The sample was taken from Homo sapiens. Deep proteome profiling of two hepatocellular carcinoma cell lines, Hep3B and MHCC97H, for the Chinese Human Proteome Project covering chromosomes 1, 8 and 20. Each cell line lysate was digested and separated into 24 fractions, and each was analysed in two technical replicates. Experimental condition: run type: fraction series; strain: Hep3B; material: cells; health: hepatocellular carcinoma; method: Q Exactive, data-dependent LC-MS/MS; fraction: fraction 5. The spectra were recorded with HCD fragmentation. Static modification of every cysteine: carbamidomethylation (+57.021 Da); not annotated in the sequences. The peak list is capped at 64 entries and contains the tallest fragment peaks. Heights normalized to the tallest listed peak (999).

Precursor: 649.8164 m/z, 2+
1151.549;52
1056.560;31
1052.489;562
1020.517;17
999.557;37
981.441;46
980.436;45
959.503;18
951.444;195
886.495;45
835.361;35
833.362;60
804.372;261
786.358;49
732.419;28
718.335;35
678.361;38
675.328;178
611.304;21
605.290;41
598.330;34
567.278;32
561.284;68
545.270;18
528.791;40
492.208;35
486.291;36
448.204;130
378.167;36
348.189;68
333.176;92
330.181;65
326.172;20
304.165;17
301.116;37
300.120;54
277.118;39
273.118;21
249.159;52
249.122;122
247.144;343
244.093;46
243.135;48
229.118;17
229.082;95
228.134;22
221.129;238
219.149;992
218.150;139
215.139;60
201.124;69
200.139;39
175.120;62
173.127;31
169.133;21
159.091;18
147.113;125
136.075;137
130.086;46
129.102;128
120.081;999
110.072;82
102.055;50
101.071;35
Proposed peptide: FVTFENIDDAK (prob. 0.99)
Modifications: none
Molecular formula: C59H87N13O20
Theoretical neutral mass: 1297.6190 Da
Precursor mass error: -0.6 ppm
Share of listed intensity explained: 79%
Bond coverage: 10 of 10
Protein match: Cold-inducible RNA-binding protein (CIRBP, Q14011)
Protein's organism: Homo sapiens
Residues whose order the peaks leave open: none
Annotated peaks: 102.055: immonium E | 120.081: immonium F | 129.102: y1-H2O | 130.086: y1-NH3 | 147.113: y1 | 200.139: y2-H2O | 201.124: y2-NH3 | 218.150: y2 | 219.149: a2 | 221.129: int. TF-CO | 228.134: int. NI | 229.118: int. ID | 244.093: int. EN | 247.144: b2 | 249.122: int. TF | 277.118: int. FE | 330.181: b3-H2O | 333.176: y3 | 348.189: b3 | 378.167: int. TFE | 448.204: y4 | 492.208: int. TFEN | 561.284: y5 | 567.278: y10-H2O++ | 675.328: y6 | 786.358: y7-H2O | 804.372: y7 | 951.444: y8 | 1052.489: y9 | 1151.549: y10